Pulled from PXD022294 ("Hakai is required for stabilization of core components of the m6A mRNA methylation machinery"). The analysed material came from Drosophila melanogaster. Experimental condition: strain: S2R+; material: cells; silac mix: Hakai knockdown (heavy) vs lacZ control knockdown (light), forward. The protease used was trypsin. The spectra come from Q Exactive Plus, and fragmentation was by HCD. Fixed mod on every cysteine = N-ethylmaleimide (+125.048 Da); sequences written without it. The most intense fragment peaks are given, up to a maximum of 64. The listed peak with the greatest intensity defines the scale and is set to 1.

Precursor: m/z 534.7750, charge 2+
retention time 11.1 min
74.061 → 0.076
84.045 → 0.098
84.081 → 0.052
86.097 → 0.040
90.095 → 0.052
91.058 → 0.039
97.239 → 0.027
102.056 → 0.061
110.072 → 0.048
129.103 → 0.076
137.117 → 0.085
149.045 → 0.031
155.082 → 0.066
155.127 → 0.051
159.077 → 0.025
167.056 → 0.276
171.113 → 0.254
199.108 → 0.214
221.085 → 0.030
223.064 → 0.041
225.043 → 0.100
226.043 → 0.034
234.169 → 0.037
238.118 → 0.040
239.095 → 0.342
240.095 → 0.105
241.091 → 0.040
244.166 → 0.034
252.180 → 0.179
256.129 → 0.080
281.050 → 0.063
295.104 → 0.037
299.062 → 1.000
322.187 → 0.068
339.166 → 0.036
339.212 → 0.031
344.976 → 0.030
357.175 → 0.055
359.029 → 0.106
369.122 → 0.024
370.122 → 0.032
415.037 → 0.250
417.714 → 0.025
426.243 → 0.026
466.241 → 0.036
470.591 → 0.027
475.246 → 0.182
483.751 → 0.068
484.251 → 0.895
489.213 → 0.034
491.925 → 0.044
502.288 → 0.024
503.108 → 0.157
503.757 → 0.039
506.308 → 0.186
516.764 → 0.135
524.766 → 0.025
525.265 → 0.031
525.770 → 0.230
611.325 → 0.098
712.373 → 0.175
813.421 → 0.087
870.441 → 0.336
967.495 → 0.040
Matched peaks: 155.127: y1 | 252.180: y2 | 339.212: y3 | 426.243: y4 | 611.325: y6 | 712.373: y7 | 813.421: y8 | 870.441: y9 | 967.495: y10 | 484.251: y10++ | 199.108: b2 | 256.129: b3 | 357.175: b4 | 137.117: y1-H2O | 234.169: y2-H2O | 322.187: y3-NH3 | 475.246: y10-H2O++ | 238.118: b3-H2O | 339.166: b4-H2O | 74.061: a1 | 171.113: a2 | 525.770: precursor-H2O++ | 155.082: int. PG | 159.077: int. GT | 84.045: immonium Q-NH3
Leading candidate: TPGTTGQSSPK(+8.01)
Probability: 99%
Alternatives: none
Share of listed intensity explained: 48%
Source protein: Dynein light intermediate chain (Dlic, Q9VZ20)